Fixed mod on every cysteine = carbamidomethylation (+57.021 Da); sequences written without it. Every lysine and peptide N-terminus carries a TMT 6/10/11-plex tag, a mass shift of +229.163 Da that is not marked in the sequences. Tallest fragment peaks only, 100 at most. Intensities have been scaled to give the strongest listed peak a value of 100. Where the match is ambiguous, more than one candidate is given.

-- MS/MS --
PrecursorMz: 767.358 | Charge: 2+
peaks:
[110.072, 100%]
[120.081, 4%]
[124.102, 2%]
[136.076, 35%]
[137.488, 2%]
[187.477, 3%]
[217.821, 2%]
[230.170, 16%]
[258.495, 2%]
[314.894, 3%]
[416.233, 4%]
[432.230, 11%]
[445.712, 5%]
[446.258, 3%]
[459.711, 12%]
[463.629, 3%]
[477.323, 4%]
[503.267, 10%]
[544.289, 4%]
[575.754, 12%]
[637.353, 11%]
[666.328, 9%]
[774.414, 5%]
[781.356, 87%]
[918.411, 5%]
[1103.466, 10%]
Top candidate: SDAYDHYSAIY
Confidence in the match: 0.90
Not ruled out: none close
PTMs: only the fixed ones
Monoisotopic mass: 1532.6986 Da
Backbone bonds with an ion: 5 of 10
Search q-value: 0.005
Cleavage: one end was not made by the enzyme
Order not shown by the fragments: S1-D2, Y7-Y11
Fragment ions:
  110.07 imm(H)
  136.08 imm(Y)
  230.17 cleaved tag
  432.23 b2
  459.71 b6 2+
  503.27 b3
  575.75 b8-H2O 2+
  666.33 b4
  781.36 b5
  918.41 b6

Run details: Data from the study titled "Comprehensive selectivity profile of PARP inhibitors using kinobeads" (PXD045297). The specimen is from Homo sapiens. Sample details: material: lysate mix of HEK293, K-562, HepG2 cells and placenta; method: kinobeads pull-down, TMT labelled. Digestion of the proteins employed trypsin.